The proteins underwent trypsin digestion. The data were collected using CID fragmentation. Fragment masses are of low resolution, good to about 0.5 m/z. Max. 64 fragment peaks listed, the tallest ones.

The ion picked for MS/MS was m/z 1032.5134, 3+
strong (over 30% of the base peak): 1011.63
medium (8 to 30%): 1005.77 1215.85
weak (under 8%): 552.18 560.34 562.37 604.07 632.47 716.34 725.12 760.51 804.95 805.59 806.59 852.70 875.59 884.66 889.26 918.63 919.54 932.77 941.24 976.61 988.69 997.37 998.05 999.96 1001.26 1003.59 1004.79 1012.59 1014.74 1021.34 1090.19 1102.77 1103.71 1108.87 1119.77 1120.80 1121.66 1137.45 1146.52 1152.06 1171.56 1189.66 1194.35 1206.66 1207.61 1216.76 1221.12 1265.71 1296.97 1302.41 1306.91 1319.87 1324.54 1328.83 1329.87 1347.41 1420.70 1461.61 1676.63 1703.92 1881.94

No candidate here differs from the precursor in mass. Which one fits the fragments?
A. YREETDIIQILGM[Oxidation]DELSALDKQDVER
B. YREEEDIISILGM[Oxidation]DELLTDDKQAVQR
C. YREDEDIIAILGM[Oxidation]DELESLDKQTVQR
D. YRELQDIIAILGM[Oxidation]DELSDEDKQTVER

Answer: D
Matched ions (b and y): 8 for A, 4 for B, 5 for C and 27 for D.

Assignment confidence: 99%
Peak assignments:
ion	m/z
b10	1215.85
b7	918.63
b9	1102.77
y15^2	884.66
b6	805.59
y10	1206.66
b10+i	1216.76
y8	1004.79
y6	760.51
b9+i	1103.71
y7	875.59
b11	1328.83
y12^2	725.12
y9	1119.77
y10+i	1207.61
y5	632.47
b22^2	1296.97
y10^2	604.07
b23^2	1347.41
y9+i	1120.80
b6+i	806.59
b15^2	889.26
b4	562.37
y11	1319.87
y23^2	1324.54
y16^2	941.24
b7+i	919.54